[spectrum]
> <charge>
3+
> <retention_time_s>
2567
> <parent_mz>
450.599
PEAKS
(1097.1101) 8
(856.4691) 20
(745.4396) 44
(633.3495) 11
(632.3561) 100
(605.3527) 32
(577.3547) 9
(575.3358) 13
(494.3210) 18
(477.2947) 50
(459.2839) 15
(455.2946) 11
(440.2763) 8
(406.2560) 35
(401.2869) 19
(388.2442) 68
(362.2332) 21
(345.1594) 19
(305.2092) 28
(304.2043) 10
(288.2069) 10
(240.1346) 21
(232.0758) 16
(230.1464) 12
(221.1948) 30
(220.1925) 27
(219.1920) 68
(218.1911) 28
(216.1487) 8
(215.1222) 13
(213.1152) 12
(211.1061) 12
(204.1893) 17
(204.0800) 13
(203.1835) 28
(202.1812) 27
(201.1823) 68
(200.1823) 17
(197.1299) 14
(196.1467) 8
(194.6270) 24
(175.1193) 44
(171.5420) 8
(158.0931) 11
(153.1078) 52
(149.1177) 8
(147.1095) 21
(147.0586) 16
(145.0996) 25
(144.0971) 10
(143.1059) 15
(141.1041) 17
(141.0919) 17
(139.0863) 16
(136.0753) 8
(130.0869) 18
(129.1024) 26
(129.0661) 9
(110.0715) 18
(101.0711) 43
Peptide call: [iTRAQ8plex]-TAQIGC[Propionamide]LLR
Confidence: good
Modified residues: an iTRAQ 8-plex tag on the N-terminus and propionamide on C6
Share of listed intensity explained: 33%
Bond coverage: 8 of 8
Fragment matches: {"y5": 632.36, "b2": 477.29, "y1": 175.12, "y6": 745.44, "imm Q": 101.07, "b1": 406.26, "b3": 605.35, "y7-NH3": 856.47, "y3": 401.29, "int. IGC[Propionamide]": 345.16, "b2-H2O": 459.28, "y4": 575.34, "y1-NH3": 158.09, "y2": 288.21, "a3": 577.35}

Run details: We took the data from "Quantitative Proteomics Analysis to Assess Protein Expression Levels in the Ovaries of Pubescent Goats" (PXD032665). This sample is of Capra hircus origin. Digestion was done with trypsin. The measurements were made on Q Exactive HF.